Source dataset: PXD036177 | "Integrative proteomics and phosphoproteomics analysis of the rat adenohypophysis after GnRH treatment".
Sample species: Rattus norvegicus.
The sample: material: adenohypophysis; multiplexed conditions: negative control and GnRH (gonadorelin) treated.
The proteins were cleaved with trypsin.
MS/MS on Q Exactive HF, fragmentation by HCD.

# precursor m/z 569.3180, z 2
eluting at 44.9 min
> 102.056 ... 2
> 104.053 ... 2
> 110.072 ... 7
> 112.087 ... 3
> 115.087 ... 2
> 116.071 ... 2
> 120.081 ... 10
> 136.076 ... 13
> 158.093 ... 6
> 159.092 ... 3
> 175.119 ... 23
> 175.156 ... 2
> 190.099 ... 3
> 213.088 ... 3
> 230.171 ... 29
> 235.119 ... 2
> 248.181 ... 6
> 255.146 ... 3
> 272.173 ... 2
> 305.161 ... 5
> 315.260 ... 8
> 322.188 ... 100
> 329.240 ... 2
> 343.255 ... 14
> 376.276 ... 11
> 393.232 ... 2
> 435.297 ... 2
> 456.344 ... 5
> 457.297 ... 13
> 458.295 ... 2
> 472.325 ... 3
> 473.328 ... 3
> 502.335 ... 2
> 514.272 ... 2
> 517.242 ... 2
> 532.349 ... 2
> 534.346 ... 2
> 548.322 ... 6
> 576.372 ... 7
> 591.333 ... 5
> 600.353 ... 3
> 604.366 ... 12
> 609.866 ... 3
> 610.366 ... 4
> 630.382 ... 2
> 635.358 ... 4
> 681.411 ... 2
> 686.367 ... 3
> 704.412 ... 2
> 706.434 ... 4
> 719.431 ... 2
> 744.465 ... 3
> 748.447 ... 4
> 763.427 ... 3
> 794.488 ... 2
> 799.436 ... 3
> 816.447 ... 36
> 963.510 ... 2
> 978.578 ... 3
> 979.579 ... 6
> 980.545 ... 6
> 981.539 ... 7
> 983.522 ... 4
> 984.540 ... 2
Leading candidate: [TMT6plex]-INFPN[Deamidated]FR
Est. probability: 95%
Modifications: a TMT 6/10/11-plex tag on the N-terminus and deamidation on N5 | Elemental formula: C51[13C]4H81N12[15N]O13 | Backbone bonds with an ion: 5 of 6 | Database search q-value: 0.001 | Taxon: Rattus norvegicus
Interpreted peaks: 112.087 R-NH3 immonium, 120.081 F immonium, 158.093 y1-NH3, 175.119 y1, 213.088 internal PN[Deamidated], 230.171 whole tag, 305.161 y2-NH3, 315.260 a1, 322.188 y2, 343.255 b1, 457.297 b2, 517.242 y4-NH3, 576.372 a3, 604.366 b3, 816.447 b5, 963.510 b6